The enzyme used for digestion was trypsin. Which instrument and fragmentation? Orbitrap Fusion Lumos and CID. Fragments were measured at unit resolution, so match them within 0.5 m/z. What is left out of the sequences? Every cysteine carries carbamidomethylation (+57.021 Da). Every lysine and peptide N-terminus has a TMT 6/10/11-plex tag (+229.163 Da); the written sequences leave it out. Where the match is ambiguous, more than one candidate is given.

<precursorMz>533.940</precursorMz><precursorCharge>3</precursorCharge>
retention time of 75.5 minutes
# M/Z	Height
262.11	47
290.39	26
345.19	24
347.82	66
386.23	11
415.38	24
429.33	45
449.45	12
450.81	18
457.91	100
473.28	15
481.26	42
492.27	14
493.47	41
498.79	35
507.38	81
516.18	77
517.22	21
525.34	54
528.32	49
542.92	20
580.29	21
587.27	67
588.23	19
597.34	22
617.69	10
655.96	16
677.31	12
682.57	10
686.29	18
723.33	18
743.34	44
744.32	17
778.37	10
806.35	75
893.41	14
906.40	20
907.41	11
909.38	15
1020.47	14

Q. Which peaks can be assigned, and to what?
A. y4 516.18, y5 +A 587.27, y6 +V 686.29, y7 +G 743.34, y8 +Y 906.40, y9 +N 1020.47, b2 +NH 481.26, b3 +V 580.29, b4++ +N 347.82, b5++ +Y 429.33, b6++ +G 457.91, b7++ +V 507.38, b8++ +A 542.92, b10++ +PE 655.96, b4-NH3 677.31, y4 M+1 517.22, y5 M+1 588.23, y7 M+1 744.32, y8 M+1 907.41

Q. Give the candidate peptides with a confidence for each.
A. NHVNYGVAPEDR
Confidence: very high, 99%
Next best: nothing close

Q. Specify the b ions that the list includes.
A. b2, b3, b4, b5, b6, b7, b8 and b10.

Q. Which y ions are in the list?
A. y4, y5, y6, y7, y8 and y9.